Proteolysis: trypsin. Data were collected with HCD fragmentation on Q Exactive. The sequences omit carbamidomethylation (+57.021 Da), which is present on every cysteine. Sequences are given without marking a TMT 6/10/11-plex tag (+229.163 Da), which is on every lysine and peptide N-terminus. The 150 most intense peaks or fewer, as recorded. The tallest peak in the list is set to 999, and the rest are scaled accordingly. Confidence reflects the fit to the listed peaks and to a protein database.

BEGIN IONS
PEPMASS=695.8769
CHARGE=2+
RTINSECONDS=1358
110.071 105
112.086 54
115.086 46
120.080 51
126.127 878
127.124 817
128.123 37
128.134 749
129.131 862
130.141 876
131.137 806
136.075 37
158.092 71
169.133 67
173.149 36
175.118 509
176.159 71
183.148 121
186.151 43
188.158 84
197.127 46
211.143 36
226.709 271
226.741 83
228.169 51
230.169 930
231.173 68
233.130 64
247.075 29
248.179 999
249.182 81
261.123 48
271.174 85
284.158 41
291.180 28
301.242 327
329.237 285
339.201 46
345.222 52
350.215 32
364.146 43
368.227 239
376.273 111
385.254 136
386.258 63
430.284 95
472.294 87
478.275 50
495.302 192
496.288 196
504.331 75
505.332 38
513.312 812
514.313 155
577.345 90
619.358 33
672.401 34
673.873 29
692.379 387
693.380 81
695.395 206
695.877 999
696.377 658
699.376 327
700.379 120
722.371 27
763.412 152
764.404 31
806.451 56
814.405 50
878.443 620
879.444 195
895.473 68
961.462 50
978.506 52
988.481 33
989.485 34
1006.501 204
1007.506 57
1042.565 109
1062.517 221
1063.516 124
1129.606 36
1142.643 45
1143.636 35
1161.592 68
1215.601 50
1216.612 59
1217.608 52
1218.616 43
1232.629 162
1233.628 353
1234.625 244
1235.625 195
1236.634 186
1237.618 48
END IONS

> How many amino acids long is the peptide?
10 residues in total.

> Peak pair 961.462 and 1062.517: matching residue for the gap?
Observed difference: 101.055. Matching residue: threonine (T). Residue mass: 101.048.

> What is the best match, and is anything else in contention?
{"VTFDADQPLR": "99%"}

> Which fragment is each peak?
y1 at 175.118, y3 at 385.254, y4 at 513.312, y6 at 699.376, y7 at 814.405, y8 at 961.462, y9 at 1062.517, b1 at 329.237, b2 at 430.284, b4 at 692.379, b5 at 763.412, b6 at 878.443, b7 at 1006.501, y1-NH3 at 158.092, y2-NH3 at 271.174, y3-NH3 at 368.227, y4-H2O at 495.302, y4-NH3 at 496.288, b7-H2O at 988.481, a1 at 301.242, a7 at 978.506, prec(2+) at 695.877, int PL-CO at 183.148, int PL at 211.143, int QPL at 339.201, int TFD at 364.146, immonium R-NH3 at 112.086, immonium F at 120.080, cleaved tag at 230.169, tag reporter at 126.127, tag reporter at 127.124, tag reporter at 128.123, tag reporter at 128.134, tag reporter at 129.131, tag reporter at 130.141, tag reporter at 131.137, cleaved tag 13C at 231.173, y3 13C at 386.258, y4 13C at 514.313, b4 13C at 693.380, prec(2+) 13C at 696.377, y6 13C at 700.379, b5 13C at 764.404, b6 13C at 879.444, b7-H2O 13C at 989.485, b7 13C at 1007.506, y9 13C at 1063.516

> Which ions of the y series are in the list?
y1, y3, y4, y6, y7, y8 and y9.

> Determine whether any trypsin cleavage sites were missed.
No, none.

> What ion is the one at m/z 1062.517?
The peak at m/z 1062.517 is the ion y9, which here means the last 9 residues (TFDADQPLR), charge 1+.

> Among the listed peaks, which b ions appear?
b1, b2, b4, b5, b6 and b7.